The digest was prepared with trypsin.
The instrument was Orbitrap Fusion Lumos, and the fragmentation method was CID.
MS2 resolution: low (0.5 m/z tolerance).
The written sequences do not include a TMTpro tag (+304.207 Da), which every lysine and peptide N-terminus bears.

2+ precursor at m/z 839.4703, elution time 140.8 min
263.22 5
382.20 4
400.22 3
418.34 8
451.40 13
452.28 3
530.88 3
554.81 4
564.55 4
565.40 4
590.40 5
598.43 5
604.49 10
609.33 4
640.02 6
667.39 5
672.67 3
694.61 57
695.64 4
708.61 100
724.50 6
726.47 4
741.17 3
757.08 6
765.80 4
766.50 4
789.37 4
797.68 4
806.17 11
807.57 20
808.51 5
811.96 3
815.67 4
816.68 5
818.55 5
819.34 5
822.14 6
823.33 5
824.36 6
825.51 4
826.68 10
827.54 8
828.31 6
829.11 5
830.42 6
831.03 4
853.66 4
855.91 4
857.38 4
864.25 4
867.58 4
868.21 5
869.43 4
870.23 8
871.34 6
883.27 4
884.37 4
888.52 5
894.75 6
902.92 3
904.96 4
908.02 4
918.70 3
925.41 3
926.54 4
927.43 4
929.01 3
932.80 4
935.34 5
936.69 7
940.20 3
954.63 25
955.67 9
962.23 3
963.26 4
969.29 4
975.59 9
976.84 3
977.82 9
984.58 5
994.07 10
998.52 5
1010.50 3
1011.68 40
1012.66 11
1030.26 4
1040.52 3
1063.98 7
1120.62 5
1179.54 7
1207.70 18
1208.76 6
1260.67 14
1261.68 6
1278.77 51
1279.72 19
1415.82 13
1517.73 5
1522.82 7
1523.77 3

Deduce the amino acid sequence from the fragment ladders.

The precursor's neutral mass is 1676.926 Da, given m/z 839.4703 and charge 2+.

We read the y series from the C-terminus, starting from water plus a proton (19.018):
y1 451.40: +432.38 = K(+304.21)
y3 708.61: +257.21 = possibly A + W, or E + Q, or R + T
y5 984.58: +275.97 = possibly E + F, or E + M(+15.99), or L/I + Y
y7 1260.67: +276.09 = possibly E + F, or E + M(+15.99), or L/I + Y
Step from the last y ion to MH+: 417.26 = L/I with the terminal +304.21

Start at 1.007 (a proton) and follow the b series from the N-terminus:
b1 418.34: +417.33 = L/I with the terminal +304.21
b2 565.40: +147.06 = tentatively F, or M(+15.99)
b3 694.61: +129.21 = E
b4 807.57: +112.96 = L/I

The complement of y 708.61 lies 162.76 from b 807.57: Y

What the steps support is L<gap 147.06>ELY<gap 257.21>K; they leave the rest open. L stands for leucine or isoleucine, which have the same mass.

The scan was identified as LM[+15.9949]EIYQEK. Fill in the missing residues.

The gap of 147.06 is M[+15.9949], calculated 147.035.
The gap of 257.21 is QE, calculated 257.101.
Calculated mass 1676.930 Da; observed 1676.926 Da.

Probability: 0.90
Identified fragments: y3 708.61 | b3 694.61 | b4 807.57 | y7 1260.67 | y1 451.40 | b1 418.34 | y7 iso1 1261.68 | b4 iso1 808.51 | y5 984.58 | b2 565.40 | b3 iso1 695.64 | y1 iso1 452.28